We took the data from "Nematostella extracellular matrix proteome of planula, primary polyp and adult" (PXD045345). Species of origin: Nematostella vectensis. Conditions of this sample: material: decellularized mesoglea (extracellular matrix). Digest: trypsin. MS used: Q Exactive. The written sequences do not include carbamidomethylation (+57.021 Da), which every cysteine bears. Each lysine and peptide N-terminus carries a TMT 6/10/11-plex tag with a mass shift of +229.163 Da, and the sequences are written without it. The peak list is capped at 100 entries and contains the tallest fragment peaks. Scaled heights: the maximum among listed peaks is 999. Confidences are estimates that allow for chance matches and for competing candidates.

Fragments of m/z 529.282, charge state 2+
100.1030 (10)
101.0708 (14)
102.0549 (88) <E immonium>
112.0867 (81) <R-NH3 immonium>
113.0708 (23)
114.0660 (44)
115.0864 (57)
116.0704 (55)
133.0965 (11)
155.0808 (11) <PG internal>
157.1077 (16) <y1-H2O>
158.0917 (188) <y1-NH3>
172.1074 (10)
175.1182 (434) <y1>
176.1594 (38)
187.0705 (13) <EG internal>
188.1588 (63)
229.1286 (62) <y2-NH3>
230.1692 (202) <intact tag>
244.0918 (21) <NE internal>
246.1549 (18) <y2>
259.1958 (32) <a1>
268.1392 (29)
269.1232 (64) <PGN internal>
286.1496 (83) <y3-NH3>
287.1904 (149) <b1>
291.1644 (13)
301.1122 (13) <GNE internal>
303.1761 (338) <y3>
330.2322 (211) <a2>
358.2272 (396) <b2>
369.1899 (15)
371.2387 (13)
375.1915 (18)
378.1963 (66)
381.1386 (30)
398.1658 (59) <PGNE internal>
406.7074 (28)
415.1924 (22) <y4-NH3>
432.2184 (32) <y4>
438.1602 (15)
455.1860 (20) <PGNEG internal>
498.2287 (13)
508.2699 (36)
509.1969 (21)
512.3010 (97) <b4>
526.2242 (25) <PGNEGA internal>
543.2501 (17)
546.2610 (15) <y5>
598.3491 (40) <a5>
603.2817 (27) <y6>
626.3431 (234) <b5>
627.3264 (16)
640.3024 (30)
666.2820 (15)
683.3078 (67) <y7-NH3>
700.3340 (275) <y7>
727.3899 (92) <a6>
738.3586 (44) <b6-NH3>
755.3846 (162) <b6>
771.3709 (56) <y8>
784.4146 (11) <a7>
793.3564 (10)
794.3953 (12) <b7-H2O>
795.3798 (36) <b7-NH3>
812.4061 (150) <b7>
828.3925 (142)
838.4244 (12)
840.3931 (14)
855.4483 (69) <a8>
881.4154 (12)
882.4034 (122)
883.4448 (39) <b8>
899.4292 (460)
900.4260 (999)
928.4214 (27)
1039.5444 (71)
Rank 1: GAPGNEGAR (prob. 0.99)
Modifications: only the fixed ones | Theoretical neutral mass: 1056.5515 Da | Share of listed intensity explained: 61% | Backbone bonds with an ion: 8 of 8 | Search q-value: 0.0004 | Neutral mass: 1056.549 Da